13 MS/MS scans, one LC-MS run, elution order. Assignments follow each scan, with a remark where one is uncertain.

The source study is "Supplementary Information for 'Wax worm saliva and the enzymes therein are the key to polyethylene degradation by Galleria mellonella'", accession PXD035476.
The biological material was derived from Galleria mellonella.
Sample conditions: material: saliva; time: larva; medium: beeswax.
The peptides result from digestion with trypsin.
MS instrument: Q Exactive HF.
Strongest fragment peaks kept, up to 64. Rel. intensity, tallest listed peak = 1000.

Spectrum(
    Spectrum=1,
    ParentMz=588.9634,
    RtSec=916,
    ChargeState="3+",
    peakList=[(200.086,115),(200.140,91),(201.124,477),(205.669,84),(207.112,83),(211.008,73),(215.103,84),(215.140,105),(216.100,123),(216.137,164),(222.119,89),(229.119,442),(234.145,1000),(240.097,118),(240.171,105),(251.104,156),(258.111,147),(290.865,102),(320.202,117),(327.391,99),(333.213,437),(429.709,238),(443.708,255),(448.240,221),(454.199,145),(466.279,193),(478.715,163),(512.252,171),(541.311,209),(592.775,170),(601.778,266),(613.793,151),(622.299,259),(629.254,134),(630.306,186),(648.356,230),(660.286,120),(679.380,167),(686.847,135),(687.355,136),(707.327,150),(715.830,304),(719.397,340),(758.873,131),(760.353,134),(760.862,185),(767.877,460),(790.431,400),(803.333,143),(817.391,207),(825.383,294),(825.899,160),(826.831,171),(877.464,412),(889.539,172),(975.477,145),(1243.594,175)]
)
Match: LDYKNDHSAASLDVSK as its M+2 isotope
Match confidence: 99%
Identified fragments:
  201.124 a2+
  215.103 internal-DV
  216.137 y2-H2O+
  229.119 b2+
  234.145 y2+
  333.213 y3+
  443.708 b7++
  448.240 y4+
  512.252 y14+++
  592.775 b11-H2O++
  601.778 b11++
  613.793 y12-NH3++
  622.299 y12++
  648.356 y6+
  715.830 b13++
  719.397 y7+
  758.873 y14-H2O++
  767.877 y14++
  790.431 y8+
  877.464 y9+
  1243.594 y12+

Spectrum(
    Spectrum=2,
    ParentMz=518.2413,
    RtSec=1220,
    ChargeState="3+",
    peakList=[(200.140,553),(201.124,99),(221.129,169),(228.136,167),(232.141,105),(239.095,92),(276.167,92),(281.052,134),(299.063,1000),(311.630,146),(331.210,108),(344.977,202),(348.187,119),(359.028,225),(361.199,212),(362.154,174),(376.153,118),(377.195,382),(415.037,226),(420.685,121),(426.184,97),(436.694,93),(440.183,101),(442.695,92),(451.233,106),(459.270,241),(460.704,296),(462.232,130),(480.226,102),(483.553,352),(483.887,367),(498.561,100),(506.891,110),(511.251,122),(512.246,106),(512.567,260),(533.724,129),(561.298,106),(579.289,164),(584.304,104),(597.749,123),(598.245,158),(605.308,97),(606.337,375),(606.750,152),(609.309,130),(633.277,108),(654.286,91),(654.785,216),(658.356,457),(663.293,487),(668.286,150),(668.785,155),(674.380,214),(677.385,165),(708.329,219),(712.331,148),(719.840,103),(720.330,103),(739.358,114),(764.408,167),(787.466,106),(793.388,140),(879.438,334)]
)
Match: NLLENEQSQQVGR + a calcium ion in place of two protons (+37.947 Da) (site open)
Match confidence: 90%
Identified fragments:
  200.140 a2+
  228.136 b2+
  232.141 y2+
  331.210 y3+
  459.270 y4+
  480.226 y12+++
  512.567 precursor-NH3+++
  533.724 y9-NH3++
  584.304 b5+
  597.749 y10-H2O++
  598.245 y10-NH3++
  606.750 y10++
  654.286 y11-H2O++
  654.785 y11-NH3++
  663.293 y11++
  719.840 y12++

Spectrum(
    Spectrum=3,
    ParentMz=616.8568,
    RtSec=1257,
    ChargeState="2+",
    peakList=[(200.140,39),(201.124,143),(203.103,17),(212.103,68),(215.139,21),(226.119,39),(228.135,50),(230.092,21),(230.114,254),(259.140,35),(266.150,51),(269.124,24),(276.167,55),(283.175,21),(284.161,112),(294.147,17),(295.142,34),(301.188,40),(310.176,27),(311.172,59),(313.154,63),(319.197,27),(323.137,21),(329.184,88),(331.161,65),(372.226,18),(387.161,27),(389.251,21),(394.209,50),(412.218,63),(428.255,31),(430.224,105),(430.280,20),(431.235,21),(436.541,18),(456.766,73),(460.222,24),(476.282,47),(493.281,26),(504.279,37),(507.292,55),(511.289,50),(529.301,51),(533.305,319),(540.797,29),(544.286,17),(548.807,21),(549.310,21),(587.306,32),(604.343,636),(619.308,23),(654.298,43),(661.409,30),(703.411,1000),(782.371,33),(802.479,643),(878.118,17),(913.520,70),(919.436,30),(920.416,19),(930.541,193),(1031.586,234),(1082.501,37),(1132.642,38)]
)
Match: VTTQVVAGSLTR as its M+1 isotope
Match confidence: 99%
Identified fragments:
  200.140 internal-QV-CO
  201.124 b2+
  203.103 internal-TT
  212.103 internal-TQ-H2O
  215.139 internal-LT
  228.135 internal-QV
  230.114 internal-TQ
  259.140 y2-NH3+
  276.167 y2+
  284.161 b3-H2O+
  311.172 internal-TQV-H2O
  329.184 internal-TQV
  331.161 internal-TTQ
  372.226 y3-NH3+
  389.251 y3+
  412.218 b4-H2O+
  456.766 y9-H2O++
  476.282 y4+
  507.292 y10-H2O++
  511.289 b5-H2O+
  529.301 b5+
  533.305 y5+
  604.343 y6+
  703.411 y7+
  802.479 y8+
  913.520 y9-NH3+
  930.541 y9+
  1031.586 y10+
  1132.642 y11+

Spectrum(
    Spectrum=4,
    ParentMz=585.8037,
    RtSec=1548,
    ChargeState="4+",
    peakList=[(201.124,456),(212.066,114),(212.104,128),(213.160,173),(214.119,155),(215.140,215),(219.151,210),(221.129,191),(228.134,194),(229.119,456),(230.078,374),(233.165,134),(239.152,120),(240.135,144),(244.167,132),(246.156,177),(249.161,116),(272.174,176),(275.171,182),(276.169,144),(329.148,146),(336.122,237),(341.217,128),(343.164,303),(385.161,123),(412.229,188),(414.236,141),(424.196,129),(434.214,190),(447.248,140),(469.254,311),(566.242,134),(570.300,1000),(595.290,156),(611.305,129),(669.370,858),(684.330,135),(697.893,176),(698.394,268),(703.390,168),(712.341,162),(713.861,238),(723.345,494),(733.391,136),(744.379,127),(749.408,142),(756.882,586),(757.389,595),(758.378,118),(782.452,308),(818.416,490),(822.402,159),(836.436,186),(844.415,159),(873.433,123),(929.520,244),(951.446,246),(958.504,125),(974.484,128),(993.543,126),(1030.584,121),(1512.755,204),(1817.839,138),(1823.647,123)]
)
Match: IDNVEQKPPC[Carbamidomethyl]GATFIVTGHGAK as its M+1 isotope
Match confidence: 99%
Identified fragments:
  201.124 a2+
  229.119 b2+
  275.171 y3+
  329.148 internal-DNV
  343.164 b3+
  412.229 y4+
  469.254 y5+
  570.300 y6+
  669.370 y7+
  756.882 y15++
  757.389 y15++ isotope
  782.452 y8+
  929.520 y9+
  1030.584 y10+
  1512.755 y15+

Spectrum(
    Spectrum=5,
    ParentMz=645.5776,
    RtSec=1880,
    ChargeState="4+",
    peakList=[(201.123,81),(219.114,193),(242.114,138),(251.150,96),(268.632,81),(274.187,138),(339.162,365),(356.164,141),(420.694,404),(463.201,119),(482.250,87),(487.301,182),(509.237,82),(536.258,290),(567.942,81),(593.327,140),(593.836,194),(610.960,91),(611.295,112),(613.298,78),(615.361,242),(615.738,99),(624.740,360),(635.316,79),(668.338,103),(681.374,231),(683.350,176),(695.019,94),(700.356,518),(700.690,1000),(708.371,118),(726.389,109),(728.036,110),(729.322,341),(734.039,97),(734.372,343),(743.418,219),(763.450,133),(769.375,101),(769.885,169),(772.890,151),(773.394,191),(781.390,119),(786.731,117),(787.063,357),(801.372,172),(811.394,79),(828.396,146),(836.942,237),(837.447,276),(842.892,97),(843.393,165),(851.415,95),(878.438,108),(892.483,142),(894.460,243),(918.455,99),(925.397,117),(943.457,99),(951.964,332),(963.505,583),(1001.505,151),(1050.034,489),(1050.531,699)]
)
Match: AFGTTPVDDKETEHREGFTALVR as its M+3 isotope
Match confidence: 99%
Identified fragments:
  219.114 b2+
  274.187 y2+
  593.327 y10++
  700.356 y18+++
  700.690 y18+++ isotope
  708.371 y12++
  734.039 y19+++
  734.372 y19+++ isotope
  763.450 y7+
  772.890 y13++
  773.394 y13++ isotope
  786.731 y21+++
  787.063 y21+++ isotope
  836.942 y14++
  837.447 y14++ isotope
  842.892 b15++
  843.393 b15++ isotope
  892.483 y8+
  894.460 y15++
  943.457 y16-NH3++
  951.964 y16++
  1001.505 y17++
  1050.034 y18++
  1050.531 y18++ isotope

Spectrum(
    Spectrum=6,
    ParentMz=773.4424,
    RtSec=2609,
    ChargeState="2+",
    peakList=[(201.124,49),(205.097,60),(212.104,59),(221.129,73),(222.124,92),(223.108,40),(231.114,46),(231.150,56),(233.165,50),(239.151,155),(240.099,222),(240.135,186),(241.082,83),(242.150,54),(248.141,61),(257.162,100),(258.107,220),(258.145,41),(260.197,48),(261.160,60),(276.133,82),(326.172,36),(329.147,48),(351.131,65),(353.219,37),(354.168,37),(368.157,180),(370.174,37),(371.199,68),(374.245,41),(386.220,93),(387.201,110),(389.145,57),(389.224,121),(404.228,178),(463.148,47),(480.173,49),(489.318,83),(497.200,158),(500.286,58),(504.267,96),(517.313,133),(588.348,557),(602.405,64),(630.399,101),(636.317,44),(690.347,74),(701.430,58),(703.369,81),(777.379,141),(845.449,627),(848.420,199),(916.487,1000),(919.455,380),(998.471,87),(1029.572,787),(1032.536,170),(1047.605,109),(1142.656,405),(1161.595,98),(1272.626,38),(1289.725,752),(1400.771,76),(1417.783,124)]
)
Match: KQFLLAAAN[Deamidated]AITQR
Match confidence: 98%
Identified fragments:
  233.165 internal-FL-CO
  239.151 b2-H2O+
  240.135 b2-NH3+
  248.141 internal-QF-CO
  257.162 b2+
  258.107 internal-AAN[Deamidated]
  261.160 internal-FL
  276.133 internal-QF
  329.147 internal-AAAN[Deamidated]
  374.245 internal-FLL
  386.220 b3-H2O+
  387.201 b3-NH3+
  404.228 b3+
  489.318 a4+
  500.286 b4-NH3+
  517.313 b4+
  588.348 y5+
  602.405 a5+
  630.399 b5+
  701.430 b6+
  703.369 y6+
  845.449 y8+
  916.487 y9+
  1029.572 b10+
  1142.656 b11+
  1289.725 y12+
  1400.771 y13-NH3+
  1417.783 y13+

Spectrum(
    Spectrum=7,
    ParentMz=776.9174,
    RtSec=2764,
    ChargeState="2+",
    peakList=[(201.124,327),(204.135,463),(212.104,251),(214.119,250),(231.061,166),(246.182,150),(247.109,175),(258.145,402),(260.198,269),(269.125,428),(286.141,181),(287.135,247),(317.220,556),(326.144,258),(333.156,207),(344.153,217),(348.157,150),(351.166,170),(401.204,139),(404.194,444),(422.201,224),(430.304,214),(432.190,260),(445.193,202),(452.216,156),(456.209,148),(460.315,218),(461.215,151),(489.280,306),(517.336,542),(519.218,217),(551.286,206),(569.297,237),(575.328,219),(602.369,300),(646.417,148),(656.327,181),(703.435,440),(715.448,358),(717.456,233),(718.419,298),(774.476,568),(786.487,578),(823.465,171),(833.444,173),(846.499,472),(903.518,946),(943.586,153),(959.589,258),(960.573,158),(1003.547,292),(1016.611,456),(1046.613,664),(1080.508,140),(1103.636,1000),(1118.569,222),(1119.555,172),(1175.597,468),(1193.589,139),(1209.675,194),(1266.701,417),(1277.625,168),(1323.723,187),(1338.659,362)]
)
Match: unknown

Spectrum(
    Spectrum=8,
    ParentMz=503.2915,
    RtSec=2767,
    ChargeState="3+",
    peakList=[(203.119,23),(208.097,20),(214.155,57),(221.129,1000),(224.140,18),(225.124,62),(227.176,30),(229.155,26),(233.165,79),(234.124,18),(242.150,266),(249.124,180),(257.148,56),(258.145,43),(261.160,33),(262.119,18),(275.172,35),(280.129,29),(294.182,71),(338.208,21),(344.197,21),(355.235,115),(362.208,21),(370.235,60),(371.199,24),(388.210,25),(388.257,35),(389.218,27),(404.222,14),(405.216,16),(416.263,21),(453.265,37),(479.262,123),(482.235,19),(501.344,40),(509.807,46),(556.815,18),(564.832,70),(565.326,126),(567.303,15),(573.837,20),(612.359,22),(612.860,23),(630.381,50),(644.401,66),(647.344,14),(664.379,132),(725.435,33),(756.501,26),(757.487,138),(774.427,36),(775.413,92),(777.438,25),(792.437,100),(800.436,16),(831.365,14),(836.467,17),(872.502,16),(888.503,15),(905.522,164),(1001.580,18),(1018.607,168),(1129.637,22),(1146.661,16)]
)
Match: TFLQLLQK[Carbamidomethyl]GQFK
Match confidence: 75%
Identified fragments:
  214.155 internal-LQ-CO
  221.129 a2+
  227.176 internal-LL
  233.165 internal-FL-CO
  242.150 internal-LQ
  249.124 b2+
  261.160 internal-FL
  294.182 y2+
  344.197 b3-H2O+
  355.235 internal-LQL
  362.208 b3+
  388.210 y6-NH3++
  389.218 internal-FLQ
  405.216 y3-NH3+
  453.265 y7++
  479.262 y4+
  509.807 y8++
  565.326 y9-NH3++
  573.837 y9++
  630.381 y10++
  664.379 y5+
  775.413 y6-NH3+
  792.437 y6+
  888.503 y7-NH3+
  905.522 y7+
  1001.580 y8-NH3+
  1018.607 y8+
  1129.637 y9-NH3+
  1146.661 y9+

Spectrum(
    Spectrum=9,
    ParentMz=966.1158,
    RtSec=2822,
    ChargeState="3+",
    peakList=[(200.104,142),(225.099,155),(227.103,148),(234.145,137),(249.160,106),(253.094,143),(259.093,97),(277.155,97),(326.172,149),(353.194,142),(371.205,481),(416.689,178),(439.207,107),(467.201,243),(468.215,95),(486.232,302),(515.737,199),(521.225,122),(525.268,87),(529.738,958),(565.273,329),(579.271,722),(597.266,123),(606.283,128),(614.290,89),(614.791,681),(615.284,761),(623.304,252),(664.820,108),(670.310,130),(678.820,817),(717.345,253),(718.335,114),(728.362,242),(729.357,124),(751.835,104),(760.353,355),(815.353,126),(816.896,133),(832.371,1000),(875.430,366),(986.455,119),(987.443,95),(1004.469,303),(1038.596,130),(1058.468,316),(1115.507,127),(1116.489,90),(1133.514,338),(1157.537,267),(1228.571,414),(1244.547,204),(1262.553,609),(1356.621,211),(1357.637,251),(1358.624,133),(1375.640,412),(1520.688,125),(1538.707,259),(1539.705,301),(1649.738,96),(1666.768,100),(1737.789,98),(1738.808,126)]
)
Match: NSQHLHDPEVAQYLEEEFIEDHSK as its M+2 isotope
Match confidence: 99%
Identified fragments:
  200.104 internal-AQ
  225.099 b4-H2O++
  227.103 internal-PE
  234.145 y2+
  249.160 internal-YL-CO
  253.094 internal-HD
  259.093 internal-EE
  277.155 internal-YL
  326.172 internal-PEV
  353.194 y3-H2O+
  371.205 y3+
  416.689 b7++
  439.207 a4+
  467.201 b4+
  486.232 y4+
  521.225 b9-NH3++
  525.268 internal-PEVAQ
  529.738 b9++
  579.271 b10++
  597.266 y5-H2O+
  606.283 b11-NH3++
  614.791 b11++
  670.310 b12-NH3++
  678.820 b12++
  717.345 b6+
  728.362 y6+
  751.835 b13-NH3++
  760.353 b13++
  815.353 b7-NH3+
  816.896 b14++
  832.371 b7+
  875.430 y7+
  986.455 y8-H2O+
  987.443 y8-NH3+
  1004.469 y8+
  1058.468 b9+
  1115.507 y9-H2O+
  1116.489 y9-NH3+
  1133.514 y9+
  1157.537 b10+
  1228.571 b11+
  1244.547 y10-H2O+
  1262.553 y10+
  1356.621 b12+
  1357.637 y11-H2O+
  1358.624 y11-NH3+
  1375.640 y11+
  1520.688 y12-H2O+
  1538.707 y12+
  1539.705 y12+ isotope
  1649.738 y13-NH3+
  1666.768 y13+
  1737.789 y14+

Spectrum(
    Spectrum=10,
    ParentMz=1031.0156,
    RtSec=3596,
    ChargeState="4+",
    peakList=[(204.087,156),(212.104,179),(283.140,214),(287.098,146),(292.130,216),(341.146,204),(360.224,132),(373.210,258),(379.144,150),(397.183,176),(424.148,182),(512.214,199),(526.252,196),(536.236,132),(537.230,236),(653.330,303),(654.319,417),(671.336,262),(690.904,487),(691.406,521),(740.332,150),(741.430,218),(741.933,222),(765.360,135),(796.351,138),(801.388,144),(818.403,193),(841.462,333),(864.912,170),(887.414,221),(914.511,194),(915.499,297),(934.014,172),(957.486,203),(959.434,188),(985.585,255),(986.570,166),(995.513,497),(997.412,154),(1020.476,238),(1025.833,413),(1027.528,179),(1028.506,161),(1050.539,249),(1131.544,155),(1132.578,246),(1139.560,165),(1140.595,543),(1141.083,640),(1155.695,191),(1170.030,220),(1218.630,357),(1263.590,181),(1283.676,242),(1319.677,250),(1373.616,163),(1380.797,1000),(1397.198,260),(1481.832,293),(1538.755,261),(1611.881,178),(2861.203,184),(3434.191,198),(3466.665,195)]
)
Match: QGEGSLVFINPGQNDQGVYQC[Carbamidomethyl]FAETPQGIASTRPINVK as its M+1 isotope
Match confidence: 80%
Identified fragments:
  283.140 internal-PGQ
  360.224 y3+
  373.210 internal-IAST
  379.144 internal-C[Carbamidomethyl]FA
  397.183 internal-NPGQ
  512.214 internal-PGQND
  653.330 b7-H2O+
  654.319 b7-NH3+
  671.336 b7+
  690.904 y13++
  691.406 y13++ isotope
  741.430 y14++
  741.933 y14++ isotope
  801.388 b8-NH3+
  818.403 b8+
  841.462 y16++
  985.585 y9+
  1025.833 y28+++
  1027.528 b10-H2O+
  1028.506 b10-NH3+
  1050.539 y19-NH3++
  1140.595 y20++
  1155.695 y11+
  1218.630 y22++
  1380.797 y13+
  1397.198 y25++
  1481.832 y14+

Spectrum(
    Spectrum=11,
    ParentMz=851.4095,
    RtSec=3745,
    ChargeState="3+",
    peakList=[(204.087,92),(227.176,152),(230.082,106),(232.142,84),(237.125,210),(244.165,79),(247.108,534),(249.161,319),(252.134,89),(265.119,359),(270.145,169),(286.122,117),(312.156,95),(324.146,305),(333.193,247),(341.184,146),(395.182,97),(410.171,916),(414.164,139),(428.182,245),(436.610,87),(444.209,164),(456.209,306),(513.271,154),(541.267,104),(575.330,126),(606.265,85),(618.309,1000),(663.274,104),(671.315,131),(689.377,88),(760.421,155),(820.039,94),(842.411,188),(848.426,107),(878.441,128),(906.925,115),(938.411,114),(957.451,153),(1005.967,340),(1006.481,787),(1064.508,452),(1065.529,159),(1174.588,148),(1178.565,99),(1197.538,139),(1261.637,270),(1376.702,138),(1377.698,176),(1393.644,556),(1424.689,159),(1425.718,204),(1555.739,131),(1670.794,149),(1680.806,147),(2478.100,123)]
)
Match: YTYIPTAADMYSTALRDPGMWK as its M+1 isotope
Match confidence: 99%
Identified fragments:
  237.125 a2+
  247.108 b2-H2O+
  252.134 internal-PTA-H2O
  265.119 b2+
  270.145 internal-PTA
  286.122 internal-PGM
  333.193 y2+
  341.184 internal-PTAA
  410.171 b3-H2O+
  428.182 b3+
  456.209 internal-PTAAD
  513.271 a4+
  541.267 b4+
  618.309 y5+
  906.925 y16++
  957.451 y17++
  1005.967 y18++
  1261.637 y11+
  1424.689 y12+
  1555.739 y13+

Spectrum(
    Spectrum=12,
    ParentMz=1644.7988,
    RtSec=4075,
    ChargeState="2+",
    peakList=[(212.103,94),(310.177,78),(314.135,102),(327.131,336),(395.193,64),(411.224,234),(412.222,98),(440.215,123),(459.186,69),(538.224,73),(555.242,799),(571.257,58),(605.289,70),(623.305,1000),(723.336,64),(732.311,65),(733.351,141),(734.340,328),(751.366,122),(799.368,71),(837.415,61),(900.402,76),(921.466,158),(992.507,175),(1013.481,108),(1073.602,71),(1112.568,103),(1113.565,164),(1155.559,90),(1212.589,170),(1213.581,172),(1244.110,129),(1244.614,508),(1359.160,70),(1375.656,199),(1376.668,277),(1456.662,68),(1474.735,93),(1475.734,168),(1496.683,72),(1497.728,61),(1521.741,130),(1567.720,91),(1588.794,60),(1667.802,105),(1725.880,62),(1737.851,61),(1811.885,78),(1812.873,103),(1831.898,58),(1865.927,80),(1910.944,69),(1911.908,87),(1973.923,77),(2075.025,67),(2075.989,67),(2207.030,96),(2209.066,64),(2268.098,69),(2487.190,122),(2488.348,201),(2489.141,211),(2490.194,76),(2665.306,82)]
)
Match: MLPNDLDPALSFC[Carbamidomethyl]SHLVYGYAGIQPDTYK as its M+3 isotope
Match confidence: 90%
Identified fragments:
  310.177 y2+
  314.135 internal-PDT
  327.131 internal-PND
  411.224 y3+
  440.215 internal-LPND
  555.242 internal-PNDLD
  571.257 b5+
  605.289 y5-H2O+
  623.305 y5+
  733.351 y6-H2O+
  734.340 y6-NH3+
  751.366 y6+
  799.368 b7+
  921.466 y8+
  992.507 y9+
  1155.559 y10+
  1212.589 y11+
  1244.110 y22++
  1244.614 y22++ isotope
  1375.656 y12+
  1376.668 y12+ isotope
  1456.662 b13-H2O+
  1474.735 y13+
  1475.734 y13+ isotope
  1811.885 y16+
  1812.873 y16+ isotope
  1910.944 b17+
  2487.190 y22+

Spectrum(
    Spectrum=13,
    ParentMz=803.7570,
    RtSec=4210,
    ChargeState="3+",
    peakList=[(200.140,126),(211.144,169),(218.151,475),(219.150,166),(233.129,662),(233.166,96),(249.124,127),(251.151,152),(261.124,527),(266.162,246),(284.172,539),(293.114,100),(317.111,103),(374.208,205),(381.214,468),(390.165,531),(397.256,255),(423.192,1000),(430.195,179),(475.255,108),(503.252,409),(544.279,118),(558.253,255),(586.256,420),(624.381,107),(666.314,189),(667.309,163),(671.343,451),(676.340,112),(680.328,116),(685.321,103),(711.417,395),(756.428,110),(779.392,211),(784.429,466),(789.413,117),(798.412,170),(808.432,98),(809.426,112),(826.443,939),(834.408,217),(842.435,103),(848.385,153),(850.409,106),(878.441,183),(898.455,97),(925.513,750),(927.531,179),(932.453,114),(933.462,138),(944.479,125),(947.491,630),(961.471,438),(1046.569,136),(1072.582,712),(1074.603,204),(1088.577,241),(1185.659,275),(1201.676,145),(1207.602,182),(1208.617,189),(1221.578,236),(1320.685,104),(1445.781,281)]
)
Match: IPAPYEIYPYLFDDSNILHK as its M+1 isotope
Match confidence: 90%
Identified fragments:
  211.144 b2+
  266.162 y2-H2O+
  284.172 y2+
  317.111 internal-DSN
  374.208 internal-IYP
  390.165 internal-PYE
  397.256 y3+
  430.195 internal-DSNI
  503.252 internal-PYEI
  558.253 internal-PAPYE
  624.381 y5+
  666.314 internal-PYEIY
  671.343 b6+
  711.417 y6+
  756.428 a7+
  784.429 b7+
  808.432 y7-H2O+
  809.426 y7-NH3+
  826.443 y7+
  947.491 b8+
  1207.602 b10+
  1320.685 b11+